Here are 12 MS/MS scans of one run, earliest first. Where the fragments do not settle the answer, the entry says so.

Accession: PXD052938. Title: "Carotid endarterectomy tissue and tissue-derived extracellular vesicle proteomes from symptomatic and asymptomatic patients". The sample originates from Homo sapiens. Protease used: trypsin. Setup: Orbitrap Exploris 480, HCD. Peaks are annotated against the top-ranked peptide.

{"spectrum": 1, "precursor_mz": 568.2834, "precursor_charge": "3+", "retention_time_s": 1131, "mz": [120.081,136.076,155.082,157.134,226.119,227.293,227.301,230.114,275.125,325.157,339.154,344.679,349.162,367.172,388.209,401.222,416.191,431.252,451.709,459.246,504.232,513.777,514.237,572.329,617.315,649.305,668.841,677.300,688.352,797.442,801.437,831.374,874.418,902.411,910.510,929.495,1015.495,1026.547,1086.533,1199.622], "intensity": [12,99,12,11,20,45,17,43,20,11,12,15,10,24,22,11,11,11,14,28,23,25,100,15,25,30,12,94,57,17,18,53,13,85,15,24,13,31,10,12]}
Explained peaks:
688.352 b6+
344.679 b6++
801.437 b7+ +I
401.222 b7++
Match: ANC(+57.02)KLTIC(+57.02)PQVENR
Match confidence: toss-up

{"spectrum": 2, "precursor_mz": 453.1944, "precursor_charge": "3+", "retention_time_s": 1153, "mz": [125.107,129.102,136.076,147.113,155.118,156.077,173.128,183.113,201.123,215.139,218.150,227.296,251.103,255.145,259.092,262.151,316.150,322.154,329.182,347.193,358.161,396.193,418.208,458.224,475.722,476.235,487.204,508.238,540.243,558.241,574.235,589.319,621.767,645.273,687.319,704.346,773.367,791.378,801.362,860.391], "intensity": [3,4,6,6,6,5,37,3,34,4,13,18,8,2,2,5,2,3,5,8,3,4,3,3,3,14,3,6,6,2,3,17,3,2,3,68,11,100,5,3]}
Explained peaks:
322.154 y2+ +M(+15.99)R
418.208 y6++
475.722 y7++ +D
540.243 y8++ +E
251.103 a2+
136.076 Imm-Y
Match: DYEDLREDM(+15.99)R
Match confidence: very likely
Modifications: oxidation on M9
Theoretical neutral mass: 1356.5616 Da
Cleavages seen: 4 of 9

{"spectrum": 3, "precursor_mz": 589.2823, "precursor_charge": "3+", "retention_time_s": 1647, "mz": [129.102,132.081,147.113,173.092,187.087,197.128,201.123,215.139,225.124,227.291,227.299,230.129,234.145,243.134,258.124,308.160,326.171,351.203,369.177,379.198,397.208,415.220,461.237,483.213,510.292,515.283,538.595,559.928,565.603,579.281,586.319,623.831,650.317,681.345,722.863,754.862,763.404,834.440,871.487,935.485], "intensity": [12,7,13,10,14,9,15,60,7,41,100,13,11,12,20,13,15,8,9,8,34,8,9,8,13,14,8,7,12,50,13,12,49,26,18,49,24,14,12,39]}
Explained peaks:
147.113 y1+ +K
234.145 y2+ +S
623.831 y11++
681.345 y12++ +D
754.862 y13++ +M(+15.99)
565.603 y14+++ +W
258.124 b2+ +AW
129.102 y1-H2O+
586.319 y10-H2O++
722.863 y13-CH4SO++
230.129 a2+
Match: AWM(+15.99)DGSHRDIFVTSK
Match confidence: very likely
Modifications: oxidation on M3
Theoretical neutral mass: 1764.8254 Da
Cleavages seen: 6 of 14

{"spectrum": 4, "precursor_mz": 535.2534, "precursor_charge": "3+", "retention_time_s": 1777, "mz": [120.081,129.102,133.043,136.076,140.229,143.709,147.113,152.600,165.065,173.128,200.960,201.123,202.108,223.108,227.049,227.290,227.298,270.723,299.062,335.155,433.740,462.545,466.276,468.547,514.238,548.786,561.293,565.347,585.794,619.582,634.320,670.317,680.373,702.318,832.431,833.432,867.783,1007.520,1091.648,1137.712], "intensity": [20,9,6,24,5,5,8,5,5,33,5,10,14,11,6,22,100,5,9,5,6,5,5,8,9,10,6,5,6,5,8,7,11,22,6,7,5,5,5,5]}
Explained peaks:
147.113 y1+ +K
466.276 y3+ +YR
565.347 y4+ +V
680.373 y5+ +D
548.786 y9++
702.318 y11++ +C(+57.02)M(+15.99)
468.547 y11+++
201.123 b2+ +SL
129.102 y1-H2O+
670.317 y11-CH4SO++
173.128 a2+
133.043 Imm-C(cam)
136.076 Imm-Y
Match: SLC(+57.02)M(+15.99)DTSLDVYRK
Match confidence: near certain
Modifications: carbamidomethylation on C3 and oxidation on M4
Theoretical neutral mass: 1602.7382 Da
Cleavages seen: 6 of 12

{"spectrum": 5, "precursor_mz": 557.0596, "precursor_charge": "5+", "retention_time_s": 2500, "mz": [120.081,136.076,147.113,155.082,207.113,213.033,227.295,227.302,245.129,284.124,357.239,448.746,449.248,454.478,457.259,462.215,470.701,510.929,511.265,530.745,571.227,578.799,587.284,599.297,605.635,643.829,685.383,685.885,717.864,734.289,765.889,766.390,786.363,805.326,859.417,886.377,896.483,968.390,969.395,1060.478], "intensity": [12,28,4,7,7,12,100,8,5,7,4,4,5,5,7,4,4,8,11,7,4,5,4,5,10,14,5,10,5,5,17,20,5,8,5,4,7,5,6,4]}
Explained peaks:
147.113 y1+ +K
786.363 y7+
462.215 y8++ +H
1060.478 y9+ +H
530.745 y9++
587.284 y10++ +L
643.829 y11++ +I
765.889 y13++ +PF
510.929 y13+++
805.326 b7+
968.390 b8+ +Y
207.113 a2+
284.124 internal-PGE
120.081 Imm-F
136.076 Imm-Y
511.265 y13+++ isotope
766.390 y13++ isotope
Match: AYFHNGDYPGEPFILHHSTSYNSK
Match confidence: very likely
Modifications: none
Theoretical neutral mass: 2780.2619 Da
Cleavages seen: 9 of 23

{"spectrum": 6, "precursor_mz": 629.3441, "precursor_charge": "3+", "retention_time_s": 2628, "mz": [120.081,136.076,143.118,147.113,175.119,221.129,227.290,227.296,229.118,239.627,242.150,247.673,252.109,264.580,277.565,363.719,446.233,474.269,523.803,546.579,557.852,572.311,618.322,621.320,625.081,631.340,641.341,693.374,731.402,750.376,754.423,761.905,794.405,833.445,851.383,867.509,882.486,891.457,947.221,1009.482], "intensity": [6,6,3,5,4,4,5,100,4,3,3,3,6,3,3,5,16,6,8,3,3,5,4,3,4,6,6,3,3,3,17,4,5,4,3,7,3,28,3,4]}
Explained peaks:
147.113 y1+ +K
631.340 y6+
794.405 y7+ +Y
891.457 y8+ +P
446.233 y8++
641.341 b5+
754.423 b6+ +L
867.509 b7+ +L
136.076 Imm-Y
Match: LVHQYLLQPYGQEGLK
Match confidence: very likely
Modifications: none
Theoretical neutral mass: 1885.0098 Da
Cleavages seen: 7 of 15

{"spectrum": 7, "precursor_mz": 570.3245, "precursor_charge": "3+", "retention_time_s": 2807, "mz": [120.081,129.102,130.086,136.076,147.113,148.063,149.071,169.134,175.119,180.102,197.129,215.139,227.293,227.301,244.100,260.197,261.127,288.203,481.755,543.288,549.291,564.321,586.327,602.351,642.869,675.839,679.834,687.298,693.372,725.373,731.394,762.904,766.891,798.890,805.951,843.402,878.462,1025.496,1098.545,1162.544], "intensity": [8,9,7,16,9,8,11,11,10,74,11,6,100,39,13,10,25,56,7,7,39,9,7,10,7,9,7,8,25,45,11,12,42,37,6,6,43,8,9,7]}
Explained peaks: -
Match: unidentified

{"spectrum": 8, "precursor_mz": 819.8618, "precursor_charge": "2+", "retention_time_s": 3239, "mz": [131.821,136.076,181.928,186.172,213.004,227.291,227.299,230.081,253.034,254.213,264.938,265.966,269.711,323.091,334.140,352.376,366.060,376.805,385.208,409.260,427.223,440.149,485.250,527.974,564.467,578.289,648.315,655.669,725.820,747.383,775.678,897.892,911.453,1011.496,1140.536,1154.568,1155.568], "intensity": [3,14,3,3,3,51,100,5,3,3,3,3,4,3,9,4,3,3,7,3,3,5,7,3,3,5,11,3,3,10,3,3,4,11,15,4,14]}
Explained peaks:
485.250 y3+ +FYR
648.315 y4+ +Y
747.383 y5+ +V
1011.496 y7+ +TY
1140.536 y8+ +E
725.820 y10++ +YM(+15.99)
334.140 b3-H2O+
440.149 internal-YM(+15.99)E
136.076 Imm-Y
Match: STYM(+15.99)ETYVYFYR
Match confidence: near certain
Modifications: oxidation on M4
Theoretical neutral mass: 1637.7072 Da
Cleavages seen: 6 of 11

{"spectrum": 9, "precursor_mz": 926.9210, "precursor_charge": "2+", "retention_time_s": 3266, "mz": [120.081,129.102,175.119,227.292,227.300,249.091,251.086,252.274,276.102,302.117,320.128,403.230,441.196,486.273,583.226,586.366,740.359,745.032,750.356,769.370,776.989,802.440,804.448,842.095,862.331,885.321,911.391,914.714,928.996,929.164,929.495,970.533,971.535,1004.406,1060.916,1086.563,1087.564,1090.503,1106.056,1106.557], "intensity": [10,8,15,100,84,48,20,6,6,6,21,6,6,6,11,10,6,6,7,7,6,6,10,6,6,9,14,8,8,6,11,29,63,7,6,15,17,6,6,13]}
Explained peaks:
175.119 y1+ +R
586.366 y5+
802.440 y7+ +TD
970.533 y9+ +PA
249.091 b2+ +M(+15.99)T
320.128 b3+ +A
302.117 b3-H2O+
120.081 Imm-F
Match: M(+15.99)TAFDADDPATDNALLR
Match confidence: very likely
Modifications: oxidation on M1
Theoretical neutral mass: 1851.8309 Da
Cleavages seen: 6 of 16

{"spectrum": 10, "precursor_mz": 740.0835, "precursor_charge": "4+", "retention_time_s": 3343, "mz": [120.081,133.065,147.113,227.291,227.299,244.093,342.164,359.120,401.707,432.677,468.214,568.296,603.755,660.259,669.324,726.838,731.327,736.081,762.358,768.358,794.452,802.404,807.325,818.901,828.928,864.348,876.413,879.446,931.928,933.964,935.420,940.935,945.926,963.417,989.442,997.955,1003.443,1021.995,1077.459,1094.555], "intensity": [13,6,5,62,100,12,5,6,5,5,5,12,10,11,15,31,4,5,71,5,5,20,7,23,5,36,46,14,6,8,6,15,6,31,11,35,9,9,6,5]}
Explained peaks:
568.296 y10++
669.324 y12++ +SD
726.838 y13++ +D
762.358 y14++ +A
818.901 y15++ +L
876.413 y16++ +D
940.935 y17++ +E
997.955 y18++ +N
660.259 b6+
807.325 b7+ +F
864.348 b8+ +G
432.677 b8++
963.417 b9+ +V
1077.459 b10+ +N
603.755 b11++ +E
931.928 y17-H2O++
989.442 y18-NH3++
935.420 a9+
244.093 internal-NE
359.120 internal-NED
120.081 Imm-F
Match: GDRSEDFGVNEDLADSDARALYEAGER
Match confidence: very likely
Modifications: none
Theoretical neutral mass: 2956.3071 Da
Cleavages seen: 11 of 26

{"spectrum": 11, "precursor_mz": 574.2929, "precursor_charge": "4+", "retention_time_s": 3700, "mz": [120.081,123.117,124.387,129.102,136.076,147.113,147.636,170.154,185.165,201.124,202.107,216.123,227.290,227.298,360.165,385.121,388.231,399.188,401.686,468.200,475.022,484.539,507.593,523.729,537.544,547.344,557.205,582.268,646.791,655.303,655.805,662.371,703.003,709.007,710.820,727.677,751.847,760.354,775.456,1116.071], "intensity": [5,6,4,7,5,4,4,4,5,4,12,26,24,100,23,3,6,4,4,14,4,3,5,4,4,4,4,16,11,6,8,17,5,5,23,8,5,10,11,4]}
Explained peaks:
147.113 y1+ +K
547.344 y5+
662.371 y6+ +D
775.456 y7+ +I
388.231 y7++
401.686 b6++
582.268 b9++ +VFD
646.791 b10++ +E
710.820 b11++ +Q
760.354 b12++ +V
129.102 y1-H2O+
751.847 b12-NH3++
120.081 Imm-F
Match: M(+15.99)RFVDHVFDEQVIDSLTVK
Match confidence: very likely
Modifications: oxidation on M1
Theoretical neutral mass: 2293.1413 Da
Cleavages seen: 8 of 18

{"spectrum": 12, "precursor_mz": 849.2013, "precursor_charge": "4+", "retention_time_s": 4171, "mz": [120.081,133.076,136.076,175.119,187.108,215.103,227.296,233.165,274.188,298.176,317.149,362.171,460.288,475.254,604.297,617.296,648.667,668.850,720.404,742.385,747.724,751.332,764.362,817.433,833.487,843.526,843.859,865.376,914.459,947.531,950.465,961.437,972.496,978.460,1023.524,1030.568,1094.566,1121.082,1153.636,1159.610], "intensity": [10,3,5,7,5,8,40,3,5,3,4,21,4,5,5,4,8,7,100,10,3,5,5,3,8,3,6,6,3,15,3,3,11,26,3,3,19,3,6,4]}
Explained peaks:
972.496 y20++
648.667 y20+++
1121.082 y23++ +PVT
747.724 y23+++
1153.636 b10+
1023.524 b9-NH3+
298.176 internal-PVT
136.076 Imm-Y
Match: QGLYDRLPPLPVTPGM(+15.99)EGAGVVIAVGEGVSDRK
Match confidence: toss-up
Apparently also in the isolation window: DVFLEM(+15.99)NIPYSVVR, 2+, precursor 849.43. Ions: y1+ 175.119, b2+ 215.103, y2+ 274.188, b3+ 362.171, y4+ 460.288, b4+ 475.254, b5+ 604.297, y6+ 720.404, b6+ 751.332, y7+ 833.487, b7+ 865.376, y8+ 947.531, b8+ 978.460, y9+ 1094.566